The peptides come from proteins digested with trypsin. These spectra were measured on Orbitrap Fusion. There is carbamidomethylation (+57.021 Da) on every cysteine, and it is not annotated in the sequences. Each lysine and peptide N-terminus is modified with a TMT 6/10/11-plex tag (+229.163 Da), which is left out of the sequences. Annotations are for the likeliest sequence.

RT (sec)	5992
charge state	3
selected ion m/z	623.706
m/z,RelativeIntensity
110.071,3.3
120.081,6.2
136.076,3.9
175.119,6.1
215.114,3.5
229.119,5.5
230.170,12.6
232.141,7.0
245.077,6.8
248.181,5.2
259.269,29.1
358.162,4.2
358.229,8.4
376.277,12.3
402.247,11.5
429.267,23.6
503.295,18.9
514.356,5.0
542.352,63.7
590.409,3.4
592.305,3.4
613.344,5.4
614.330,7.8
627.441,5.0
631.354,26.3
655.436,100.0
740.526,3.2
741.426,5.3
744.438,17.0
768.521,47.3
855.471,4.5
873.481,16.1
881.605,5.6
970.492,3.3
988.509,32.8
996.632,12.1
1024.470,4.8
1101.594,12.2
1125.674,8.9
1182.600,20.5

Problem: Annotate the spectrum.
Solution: 175.119 y1+ | 232.141 y2+ | 402.247 y4+ | 503.295 y5+ | 631.354 y6+ | 744.438 y7+ | 873.481 y8+ | 988.509 y9+ | 1101.594 y10+ | 358.229 b1+ | 429.267 b2+ | 542.352 b3+ | 655.436 b4+ | 768.521 b5+ | 881.605 b6+ | 996.632 b7+ | 1125.674 b8+ | 215.114 y2-NH3+ | 613.344 y6-H2O+ | 614.330 y6-NH3+ | 855.471 y8-H2O+ | 970.492 y9-H2O+ | 514.356 a3+ | 627.441 a4+ | 740.526 a5+ | 229.119 internal ID | 245.077 internal DE | 358.162 internal IDE | 230.170 tag ion

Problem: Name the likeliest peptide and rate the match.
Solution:
1) QALLIIDEIQTGIGR: 99%

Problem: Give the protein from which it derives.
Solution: Acetylornithine aminotransferase (argD, P36839), residues 202 to 216.

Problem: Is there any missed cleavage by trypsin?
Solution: It has none.

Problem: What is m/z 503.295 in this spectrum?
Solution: The signal at m/z 503.295 corresponds to y5+, namely the last 5 residues (TGIGR), charge 1+.